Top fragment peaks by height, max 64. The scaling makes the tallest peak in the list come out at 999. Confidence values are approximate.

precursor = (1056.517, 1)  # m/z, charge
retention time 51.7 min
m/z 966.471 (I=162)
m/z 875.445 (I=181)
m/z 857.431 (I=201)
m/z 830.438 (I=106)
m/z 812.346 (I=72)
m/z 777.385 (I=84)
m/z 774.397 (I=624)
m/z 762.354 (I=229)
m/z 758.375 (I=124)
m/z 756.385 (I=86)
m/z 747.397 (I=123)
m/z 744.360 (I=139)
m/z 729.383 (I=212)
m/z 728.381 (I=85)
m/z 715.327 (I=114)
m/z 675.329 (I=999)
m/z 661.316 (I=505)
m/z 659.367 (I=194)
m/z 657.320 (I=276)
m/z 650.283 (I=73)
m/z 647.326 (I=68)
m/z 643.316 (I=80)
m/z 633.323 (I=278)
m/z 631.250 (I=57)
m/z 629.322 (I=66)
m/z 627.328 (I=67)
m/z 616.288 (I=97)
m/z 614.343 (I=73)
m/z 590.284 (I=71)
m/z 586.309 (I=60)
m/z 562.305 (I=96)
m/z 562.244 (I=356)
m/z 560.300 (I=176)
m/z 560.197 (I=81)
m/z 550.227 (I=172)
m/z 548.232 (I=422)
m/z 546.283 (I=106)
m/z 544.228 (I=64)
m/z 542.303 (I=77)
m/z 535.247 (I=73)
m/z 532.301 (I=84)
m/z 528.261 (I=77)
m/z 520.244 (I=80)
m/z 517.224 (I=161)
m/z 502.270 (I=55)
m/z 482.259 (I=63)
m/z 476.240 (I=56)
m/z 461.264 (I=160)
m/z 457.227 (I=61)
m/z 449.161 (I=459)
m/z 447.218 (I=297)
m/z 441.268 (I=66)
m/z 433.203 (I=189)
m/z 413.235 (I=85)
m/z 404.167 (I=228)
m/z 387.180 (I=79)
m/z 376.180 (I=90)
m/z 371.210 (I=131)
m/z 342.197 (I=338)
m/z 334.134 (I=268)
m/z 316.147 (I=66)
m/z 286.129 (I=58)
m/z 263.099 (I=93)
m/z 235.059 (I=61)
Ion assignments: 715.327 = y(6), 342.197 = b(3) +LLD, 560.300 = b(5) +FA, 675.329 = b(6) +D, 774.397 = b(7) +V, 875.445 = b(8) +T, 812.346 = y(7)-18, 542.303 = b(5)-18, 657.320 = b(6)-18, 756.385 = b(7)-18, 857.431 = b(8)-18, 532.301 = a(5), 647.326 = a(6), 316.147 = internal DVT, 334.134 = internal DFA, 376.180 = internal LDF, 387.180 = internal ADVT, 433.203 = internal FADV, 447.218 = internal LDFA, 449.161 = internal DFAD
Proposed peptide: LLDFADVTY
Probability: 99%
Alternatives: none close
Formula: C50H73N9O16 | Explained intensity: 45% | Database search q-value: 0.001 | Protein match: Dermatan-sulfate epimerase (DSE, Q9UL01) | Residues: 859-867 | Species: Homo sapiens | Measured neutral mass: 1055.510 Da

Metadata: Sample species: Homo sapiens. Sample details: material: pleural effusion cells; clinical group: epithelioid malignant pleural mesothelioma; extract: HLA class I peptides (W6/32 immunoprecipitation). Protease digestion: not performed. Tandem mass spectra were obtained on Bruker Daltonics timsTOF series.